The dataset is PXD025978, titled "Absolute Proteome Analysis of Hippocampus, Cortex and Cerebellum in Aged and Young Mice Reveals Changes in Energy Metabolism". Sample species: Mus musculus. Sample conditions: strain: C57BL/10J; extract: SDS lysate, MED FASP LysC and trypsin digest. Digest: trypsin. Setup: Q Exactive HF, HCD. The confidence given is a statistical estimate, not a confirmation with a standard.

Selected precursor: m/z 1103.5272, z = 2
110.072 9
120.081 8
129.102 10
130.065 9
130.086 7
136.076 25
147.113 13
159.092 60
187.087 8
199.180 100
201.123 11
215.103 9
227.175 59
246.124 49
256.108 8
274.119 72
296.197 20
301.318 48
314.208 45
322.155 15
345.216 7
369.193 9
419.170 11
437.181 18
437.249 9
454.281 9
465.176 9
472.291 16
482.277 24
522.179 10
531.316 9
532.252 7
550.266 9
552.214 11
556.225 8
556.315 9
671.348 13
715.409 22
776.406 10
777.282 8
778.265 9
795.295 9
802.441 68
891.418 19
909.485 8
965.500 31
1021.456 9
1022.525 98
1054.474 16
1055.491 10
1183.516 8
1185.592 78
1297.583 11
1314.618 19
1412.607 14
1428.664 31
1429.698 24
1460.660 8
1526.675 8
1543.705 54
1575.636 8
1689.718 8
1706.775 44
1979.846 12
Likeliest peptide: LISWYDNEYGYSNRVVDL, probability 99%
Mods: none
Formula: C101H144N24O32
Mass error: +0.9 ppm
Intensity explained: 73%
Bond coverage: 11 of 17
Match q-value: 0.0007
Precursor neutral mass: 2205.040 Da
Specificity: one end was not made by the enzyme
Residues whose order the peaks leave open: N13-L18
Explained peaks:
110.072 9 none
120.081 8 none
129.102 10 none
130.065 9 none
130.086 7 none
136.076 25 imm Y
147.113 13 none
159.092 60 imm W
187.087 8 none
199.180 100 a2
201.123 11 internal IS
215.103 9 internal VD
227.175 59 b2
246.124 49 internal SW-CO
256.108 8 internal SW-H2O
274.119 72 internal SW
296.197 20 b3-H2O
301.318 48 none
314.208 45 b3
322.155 15 none
345.216 7 none
369.193 9 none
419.170 11 internal SWY-H2O
437.181 18 internal SWY
437.249 9 none
454.281 9 none
465.176 9 internal WYD
472.291 16 none
482.277 24 b4-H2O
522.179 10 internal YDNE
531.316 9 none
532.252 7 none
550.266 9 internal ISWY
552.214 11 none
556.225 8 none
556.315 9 none
671.348 13 none
715.409 22 y6
776.406 10 none
777.282 8 none
778.265 9 none
795.295 9 none
802.441 68 y7
891.418 19 none
909.485 8 none
965.500 31 y8
1021.456 9 b8
1022.525 98 y9
1054.474 16 none
1055.491 10 none
1183.516 8 none
1185.592 78 y10
1297.583 11 y11-NH3
1314.618 19 y11
1412.607 14 none
1428.664 31 y12
1429.698 24 none
1460.660 8 none
1526.675 8 y13-NH3
1543.705 54 y13
1575.636 8 none
1689.718 8 y14-NH3
1706.775 44 y14
1979.846 12 y16